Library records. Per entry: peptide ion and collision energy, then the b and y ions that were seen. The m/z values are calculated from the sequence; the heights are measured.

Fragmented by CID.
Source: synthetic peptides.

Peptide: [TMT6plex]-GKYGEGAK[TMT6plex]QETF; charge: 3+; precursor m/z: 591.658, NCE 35
<267.1339, 164> y2
<382.7107, 55> b5^2
<396.1765, 55> y3
<411.2214, 18> b6^2
<415.2866, 91> b2
<446.7399, 127> b7^2
<476.7687, 36> y6^2
<505.2794, 254> y7^2
<524.2351, 200> y4
<569.8007, 182> y8^2
<578.3500, 73> b3
<598.3115, 18> y9^2
<625.3689, 654> b8^2
<635.3714, 55> b4
<679.8431, 55> y10^2
<689.3982, 636> b9^2
<743.8906, 36> y11^2
<753.9195, 999> b10^2
<764.4140, 236> b5
<804.4433, 91> b11^2
<821.4355, 55> b6
<881.4930, 145> y5
<892.4726, 36> b7
<952.5301, 36> y6
<1009.5516, 55> y7

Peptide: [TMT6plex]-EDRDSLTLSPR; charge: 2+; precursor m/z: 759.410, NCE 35
<272.1717, 100> y2
<359.2128, 212> b1
<387.2294, 37> y7^2
<416.7036, 12> b5^2
<472.2878, 62> y4
<473.2456, 50> b6^2
<474.2397, 637> b2
<522.7935, 662> y9^2
<523.7694, 62> b7^2
<573.3355, 100> y5
<580.3069, 949> y10^2
<623.8275, 212> b9^2
<630.3409, 162> b3
<672.3538, 200> b10^2
<686.4196, 125> y6
<745.3678, 524> b4
<773.4516, 999> y7
<832.3998, 25> b5
<888.4785, 387> y8
<945.4839, 37> b6
<1044.5796, 300> y9
<1046.5316, 37> b7
<1159.6156, 150> b8
<1246.6477, 125> b9
<1343.7004, 100> b10

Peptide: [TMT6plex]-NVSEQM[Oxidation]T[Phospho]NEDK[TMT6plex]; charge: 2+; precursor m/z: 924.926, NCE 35
<344.2131, 100> b1
<376.2757, 999> y1
<443.2816, 220> b2
<458.2047, 30> y5^2
<491.3027, 210> y2
<530.3136, 110> b3
<531.7225, 100> y6^2
<595.7517, 10> y7^2
<620.3453, 140> y3
<659.3562, 310> b4
<660.2730, 160> y8^2
<703.7891, 40> y9^2
<734.3882, 929> y4
<753.3232, 30> y10^2
<787.4147, 330> b5
<934.4501, 60> b6
<1062.4376, 50> y6
<1229.5071, 10> b8
<1319.5388, 30> y8
<1358.5497, 70> b9
<1406.5708, 90> y9
<1473.5767, 270> b10
<1505.6393, 80> y10